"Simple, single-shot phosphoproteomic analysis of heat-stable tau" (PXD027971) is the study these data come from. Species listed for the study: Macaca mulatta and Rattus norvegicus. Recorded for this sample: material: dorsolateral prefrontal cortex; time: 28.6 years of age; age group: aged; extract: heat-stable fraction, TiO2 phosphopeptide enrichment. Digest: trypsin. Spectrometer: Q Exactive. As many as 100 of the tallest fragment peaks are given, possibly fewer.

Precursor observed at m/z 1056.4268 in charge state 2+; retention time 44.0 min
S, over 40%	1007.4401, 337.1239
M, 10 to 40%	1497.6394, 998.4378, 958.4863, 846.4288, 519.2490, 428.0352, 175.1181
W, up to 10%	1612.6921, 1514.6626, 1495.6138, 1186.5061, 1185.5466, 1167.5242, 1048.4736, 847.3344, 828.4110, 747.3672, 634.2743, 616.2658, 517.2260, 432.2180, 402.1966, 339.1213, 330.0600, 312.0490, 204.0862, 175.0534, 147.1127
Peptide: KASDDS(ph)NEHSDVIDSQER (prob. 50%) or KASDDSNEHS(ph)DVIDSQER (prob. 45%)
Too few site-determining ions to place the modification firmly.
Source protein: Osteopontin isoform a (SPP1, F7F5M6)
Identified fragments, assuming the first:
175.12 → y(1)
432.22 → y(3)
519.25 → y(4)
634.27 → y(5)
747.37 → y(6)
846.43 → y(7)
1048.47 → y(9)
1185.55 → y(10)
402.20 → b(4)
517.23 → b(5)
616.27 → y(5)-H2O
828.41 → y(7)-H2O
1167.52 → y(10)-H2O
1497.64 → y(13)-H3PO4
1612.69 → y(14)-H3PO4
1495.61 → b(14)-H3PO4
1007.44 → precursor-H3PO4++